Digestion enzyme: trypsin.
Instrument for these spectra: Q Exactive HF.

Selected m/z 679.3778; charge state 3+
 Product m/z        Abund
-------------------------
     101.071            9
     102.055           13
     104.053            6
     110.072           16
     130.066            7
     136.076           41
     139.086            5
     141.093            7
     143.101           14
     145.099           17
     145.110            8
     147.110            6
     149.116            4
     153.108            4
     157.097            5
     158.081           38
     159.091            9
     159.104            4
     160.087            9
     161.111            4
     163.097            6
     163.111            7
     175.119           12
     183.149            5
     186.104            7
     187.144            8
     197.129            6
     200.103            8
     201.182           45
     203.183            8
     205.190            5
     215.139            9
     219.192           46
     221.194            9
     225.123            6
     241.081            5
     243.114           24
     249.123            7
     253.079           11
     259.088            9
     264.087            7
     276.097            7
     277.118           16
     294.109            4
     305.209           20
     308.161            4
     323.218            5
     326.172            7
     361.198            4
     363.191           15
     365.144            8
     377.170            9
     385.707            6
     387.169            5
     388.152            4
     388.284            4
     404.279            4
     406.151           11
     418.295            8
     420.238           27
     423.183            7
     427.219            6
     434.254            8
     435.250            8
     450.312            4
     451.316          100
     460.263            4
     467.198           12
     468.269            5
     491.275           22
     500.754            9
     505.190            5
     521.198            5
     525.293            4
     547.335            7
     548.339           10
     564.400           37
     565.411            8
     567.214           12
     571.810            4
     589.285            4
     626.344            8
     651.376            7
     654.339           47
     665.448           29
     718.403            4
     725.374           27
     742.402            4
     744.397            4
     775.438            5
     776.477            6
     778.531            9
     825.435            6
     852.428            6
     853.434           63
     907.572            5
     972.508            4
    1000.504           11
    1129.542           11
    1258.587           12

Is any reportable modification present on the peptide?
Yes: an iTRAQ 8-plex tag on the N-terminus and an iTRAQ 8-plex tag on K12.

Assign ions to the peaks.
* 101.07 = imm. Q
* 102.06 = imm. E
* 136.08 = imm. Y
* 420.24 = b(1)
* 451.32 = y(1)
* 491.28 = b(2)
* 564.40 = y(2)
* 626.34 = a(3)
* 654.34 = b(3)
* 665.45 = y(3)
* 725.37 = b(4)
* 778.53 = y(4)
* 825.44 = a(5)
* 853.43 = b(5)
* 907.57 = y(5)
* 972.51 = a(6)
* 1000.50 = b(6)
* 1129.54 = b(7)
* 1258.59 = b(8)

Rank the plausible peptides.
[+304.2054]-DAYAQFEELTLK[+304.2054]
Assignment confidence: near certain, 99%

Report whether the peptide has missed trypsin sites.
Count: 0.

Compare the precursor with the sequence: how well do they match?
The calculated value is m/z 679.3769, and the resulting error is +1.4 ppm.

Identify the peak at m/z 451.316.
The peak at m/z 451.316 is y(1): the last residue (K), charge 1+.

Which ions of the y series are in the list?
y1, y2, y3, y4 and y5.